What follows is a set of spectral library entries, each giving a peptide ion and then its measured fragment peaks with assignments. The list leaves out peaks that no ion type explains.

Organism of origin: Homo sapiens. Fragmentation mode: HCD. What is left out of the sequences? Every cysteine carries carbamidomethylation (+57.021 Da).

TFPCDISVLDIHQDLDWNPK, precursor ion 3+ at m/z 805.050
120.081 = 999 = imm F; 129.103 = 39 = y1-18; 226.155 = 32 = y2-18;
244.166 = 159 = y2; 251.151 = 32 = int(IH); 358.209 = 62 = y3;
544.288 = 236 = y4; 633.318 = 113 = y10^2; 659.314 = 29 = y5;
772.400 = 50 = y6; 840.424 = 83 = y14^2; 869.417 = 37 = y7-18;
887.423 = 39 = y7; 1015.488 = 73 = y8; 1152.549 = 59 = y9
Confidence in the match: confident, 99%